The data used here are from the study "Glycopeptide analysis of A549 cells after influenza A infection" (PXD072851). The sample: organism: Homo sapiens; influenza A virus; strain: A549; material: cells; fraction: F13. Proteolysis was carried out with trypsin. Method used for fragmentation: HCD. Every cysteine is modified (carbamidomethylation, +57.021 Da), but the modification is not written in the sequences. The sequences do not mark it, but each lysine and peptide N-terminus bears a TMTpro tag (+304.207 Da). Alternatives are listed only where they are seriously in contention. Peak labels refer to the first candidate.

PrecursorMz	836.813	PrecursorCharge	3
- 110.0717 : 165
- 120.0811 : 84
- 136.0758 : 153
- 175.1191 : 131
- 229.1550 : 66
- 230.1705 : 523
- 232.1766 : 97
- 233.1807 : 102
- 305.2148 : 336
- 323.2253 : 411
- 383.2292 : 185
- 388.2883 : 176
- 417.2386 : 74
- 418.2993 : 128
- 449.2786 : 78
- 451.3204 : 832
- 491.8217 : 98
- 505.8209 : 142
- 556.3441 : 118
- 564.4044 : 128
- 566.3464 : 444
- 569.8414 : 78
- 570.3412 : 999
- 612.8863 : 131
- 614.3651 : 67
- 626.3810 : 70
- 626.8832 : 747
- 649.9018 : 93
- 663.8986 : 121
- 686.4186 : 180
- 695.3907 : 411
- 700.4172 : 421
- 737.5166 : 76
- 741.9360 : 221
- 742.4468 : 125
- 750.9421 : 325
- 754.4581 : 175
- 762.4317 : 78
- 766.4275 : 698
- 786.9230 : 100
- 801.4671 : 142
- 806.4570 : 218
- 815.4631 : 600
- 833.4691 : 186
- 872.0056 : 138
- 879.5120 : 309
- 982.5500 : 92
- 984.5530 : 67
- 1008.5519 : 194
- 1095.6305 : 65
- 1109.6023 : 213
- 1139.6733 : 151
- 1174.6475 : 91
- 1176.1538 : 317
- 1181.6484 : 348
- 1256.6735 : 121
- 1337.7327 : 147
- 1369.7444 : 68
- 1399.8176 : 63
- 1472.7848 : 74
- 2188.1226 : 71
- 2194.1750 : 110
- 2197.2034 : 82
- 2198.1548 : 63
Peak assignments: y1 +K at 451.32, y2 +D at 566.35, y3 +E at 695.39, y4 +A at 766.43, y5 +L at 879.51, y6 +E at 1008.55, y7 +T at 1109.60, y8 +F at 1256.67, y9 +L at 1369.74, b1 +K at 737.52, b2(2+) +C at 449.28, b3(2+) +L at 505.82, b4 +E at 1139.67, b4(2+) at 570.34, b5(2+) +L at 626.88, b6 +F at 1399.82, b6(2+) at 700.42, b7(2+) +T at 750.94, b8(2+) +E at 815.46, b9(2+) +L at 872.01, b7-H2O(2+) at 741.94, imm F at 120.08, tag ion at 305.21
Call: KCLELFTELAEDK (0.99)
Modified residues: only the fixed ones
Elemental formula: C94[13C]21H189N19[15N]6O33S
Theoretical neutral mass: 2507.4127 Da
Bonds covered: 12 of 12
From protein: Heat shock protein HSP 90-alpha (HSP90AA1, P07900)
Protein's organism: Homo sapiens
Precursor neutral mass: 2507.417 Da